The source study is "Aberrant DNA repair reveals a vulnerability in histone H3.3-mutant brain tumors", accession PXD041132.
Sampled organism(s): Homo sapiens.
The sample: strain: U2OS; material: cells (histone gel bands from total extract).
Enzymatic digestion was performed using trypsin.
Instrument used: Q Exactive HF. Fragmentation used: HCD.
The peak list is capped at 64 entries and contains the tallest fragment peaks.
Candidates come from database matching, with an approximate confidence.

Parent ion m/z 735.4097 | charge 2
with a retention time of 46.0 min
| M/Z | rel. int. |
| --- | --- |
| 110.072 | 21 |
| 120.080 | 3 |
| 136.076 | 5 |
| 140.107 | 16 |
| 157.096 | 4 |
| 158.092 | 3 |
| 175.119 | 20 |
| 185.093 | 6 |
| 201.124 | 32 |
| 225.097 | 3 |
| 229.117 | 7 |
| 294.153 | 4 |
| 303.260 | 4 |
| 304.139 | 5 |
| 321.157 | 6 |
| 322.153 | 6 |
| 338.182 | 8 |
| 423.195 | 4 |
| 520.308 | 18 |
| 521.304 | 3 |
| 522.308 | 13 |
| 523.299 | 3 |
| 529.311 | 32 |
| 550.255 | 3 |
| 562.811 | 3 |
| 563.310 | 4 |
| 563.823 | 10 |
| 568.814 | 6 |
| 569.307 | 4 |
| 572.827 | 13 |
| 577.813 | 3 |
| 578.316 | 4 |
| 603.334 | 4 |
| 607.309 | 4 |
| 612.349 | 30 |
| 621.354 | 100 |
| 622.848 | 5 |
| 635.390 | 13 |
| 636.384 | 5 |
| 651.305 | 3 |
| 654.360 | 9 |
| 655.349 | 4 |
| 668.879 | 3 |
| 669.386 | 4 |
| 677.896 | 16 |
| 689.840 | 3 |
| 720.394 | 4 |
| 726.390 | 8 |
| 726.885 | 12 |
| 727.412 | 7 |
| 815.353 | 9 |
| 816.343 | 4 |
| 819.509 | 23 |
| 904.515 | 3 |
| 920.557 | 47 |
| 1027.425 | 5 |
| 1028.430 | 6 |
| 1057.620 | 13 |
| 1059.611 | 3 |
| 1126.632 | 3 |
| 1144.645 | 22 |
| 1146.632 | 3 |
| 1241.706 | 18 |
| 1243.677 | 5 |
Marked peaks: y1 +R at 175.12, y2 +Y at 338.18, y3 +K[+56.0262] at 522.31, y4 +I at 635.39, y5 +K[+56.0262] at 819.51, y6 +T at 920.56, y7 +H at 1057.62, y7^2 at 529.31, y8 +S at 1144.65, y8^2 at 572.83, y9 +P at 1241.71, y9^2 at 621.35, y10^2 +L at 677.90, b2 +DL at 229.12, b5 +PSH at 550.26, b6 +T at 651.31, y1-17 at 158.09, y2-17 at 321.16, y7-18^2 at 520.31, y8-18 at 1126.63, y8-18^2 at 563.82, y9-18^2 at 612.35, y10-17^2 at 669.39, a2 at 201.12, internal PS-28 at 157.10, internal PS at 185.09, internal SH at 225.10, internal PSH-18 at 304.14, internal PSH at 322.15, imm. H at 110.07, imm. Y at 136.08
Sequences that fit:
1. DLPSHTK[+56.0262]IK[+56.0262]YR, 90%
Mods: propionylation on K7 and propionylation on K9
Elemental formula: C67H108N18O19
Monoisotopic mass: 1468.8038 Da
Precursor mass error: +0.7 ppm
Share of listed intensity explained: 75%
Cleavages seen: 10 of 10
Neutral mass: 1468.805 Da